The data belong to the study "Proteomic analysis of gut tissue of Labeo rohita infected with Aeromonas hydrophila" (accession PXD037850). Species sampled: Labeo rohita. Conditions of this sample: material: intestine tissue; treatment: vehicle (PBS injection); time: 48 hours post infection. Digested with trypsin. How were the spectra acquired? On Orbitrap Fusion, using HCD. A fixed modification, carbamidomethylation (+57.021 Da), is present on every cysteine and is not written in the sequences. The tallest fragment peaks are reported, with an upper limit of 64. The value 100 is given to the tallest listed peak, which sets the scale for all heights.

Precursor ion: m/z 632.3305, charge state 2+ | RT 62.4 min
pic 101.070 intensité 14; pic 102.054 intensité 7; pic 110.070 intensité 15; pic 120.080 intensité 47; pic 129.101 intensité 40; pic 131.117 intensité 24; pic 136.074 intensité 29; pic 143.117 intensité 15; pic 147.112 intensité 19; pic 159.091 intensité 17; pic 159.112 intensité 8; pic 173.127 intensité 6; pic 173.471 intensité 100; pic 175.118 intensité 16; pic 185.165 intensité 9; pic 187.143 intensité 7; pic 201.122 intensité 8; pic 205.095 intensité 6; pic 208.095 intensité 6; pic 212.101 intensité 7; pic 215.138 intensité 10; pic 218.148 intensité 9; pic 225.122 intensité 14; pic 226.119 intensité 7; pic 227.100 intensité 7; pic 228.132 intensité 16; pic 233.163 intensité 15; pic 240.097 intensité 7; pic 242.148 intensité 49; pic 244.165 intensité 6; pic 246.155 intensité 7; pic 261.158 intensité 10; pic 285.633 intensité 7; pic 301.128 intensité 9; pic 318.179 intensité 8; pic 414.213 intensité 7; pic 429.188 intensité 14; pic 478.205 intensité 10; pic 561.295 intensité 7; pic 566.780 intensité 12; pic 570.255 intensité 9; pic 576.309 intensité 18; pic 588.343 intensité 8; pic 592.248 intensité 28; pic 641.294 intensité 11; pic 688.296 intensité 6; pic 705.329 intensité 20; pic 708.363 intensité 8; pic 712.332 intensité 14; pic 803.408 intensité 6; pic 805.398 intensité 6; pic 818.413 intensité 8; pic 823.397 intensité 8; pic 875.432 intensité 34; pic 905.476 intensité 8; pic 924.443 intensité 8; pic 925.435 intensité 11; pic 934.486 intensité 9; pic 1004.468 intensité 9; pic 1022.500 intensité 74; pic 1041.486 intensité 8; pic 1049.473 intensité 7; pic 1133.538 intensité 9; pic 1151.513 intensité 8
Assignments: 147.11 -> y1 +K | 261.16 -> y2 +N | 318.18 -> y3 +G | 478.21 -> y4 +C | 592.25 -> y5 +N | 705.33 -> y6 +I | 818.41 -> y7 +L | 875.43 -> y8 +G | 1022.50 -> y9 +F | 242.15 -> b2 +IQ | 129.10 -> y1-H2O | 688.30 -> y6-NH3 | 1133.54 -> y10-NH3 | 225.12 -> b2-NH3 | 101.07 -> Imm-Q | 120.08 -> Imm-F
Candidate: IQFGLINCGNK
ID confidence: near certain, 99%
Modified residues: only the fixed ones; Calculated mass: 1262.6441 Da; Precursor mass error: +1.8 ppm; Explained intensity: 41%; Cleavages seen: 9 of 10; Measured neutral mass: 1262.646 Da